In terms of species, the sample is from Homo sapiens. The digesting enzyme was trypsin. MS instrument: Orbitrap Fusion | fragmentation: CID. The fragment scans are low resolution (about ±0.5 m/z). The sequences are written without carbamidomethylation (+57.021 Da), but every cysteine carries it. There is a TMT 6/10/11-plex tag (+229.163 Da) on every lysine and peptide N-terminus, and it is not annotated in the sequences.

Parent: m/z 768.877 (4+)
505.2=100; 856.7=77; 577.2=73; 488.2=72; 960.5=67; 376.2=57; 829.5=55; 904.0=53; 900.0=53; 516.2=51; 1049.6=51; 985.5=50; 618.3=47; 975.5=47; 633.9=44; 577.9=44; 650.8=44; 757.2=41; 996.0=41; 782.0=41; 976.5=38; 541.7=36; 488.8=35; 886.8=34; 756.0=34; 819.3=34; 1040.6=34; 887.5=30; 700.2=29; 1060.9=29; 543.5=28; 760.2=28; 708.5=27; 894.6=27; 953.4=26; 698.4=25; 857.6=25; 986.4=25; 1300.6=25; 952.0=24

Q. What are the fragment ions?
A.
* 376.2 = y1
* 505.2 = y2
* 618.3 = y3
* 975.5 = y6
* 633.9 = y8(2+)
* 698.4 = y9(2+)
* 756.0 = y10(2+)
* 829.5 = y11(2+)
* 886.8 = y12(2+)
* 960.5 = y13(2+)
* 996.0 = y14(2+)
* 1060.9 = y15(2+)
* 516.2 = b3
* 700.2 = b5
* 757.2 = b6
* 953.4 = b8
* 1300.6 = b11
* 650.8 = b11(2+)
* 708.5 = b12(2+)
* 782.0 = b13(2+)
* 904.0 = b15(2+)
* 985.5 = b16(2+)
* 1049.6 = b17(2+)
* 1040.6 = b17-H2O(2+)
* 488.2 = a3 or y6(2+)

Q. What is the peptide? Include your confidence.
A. ANTPSGPVEAFDFDEYQPEMLEK
Match probability: 0.99

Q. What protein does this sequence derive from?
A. Collagen alpha-3(VI) chain (COL6A3, P12111), residues 1891 to 1913.

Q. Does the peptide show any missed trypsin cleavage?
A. No missed cleavages.

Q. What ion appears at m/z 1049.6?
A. The signal at m/z 1049.6 is annotated b17(2+): the first 17 residues (ANTPSGPVEAFDFDEYQ), charge 2+.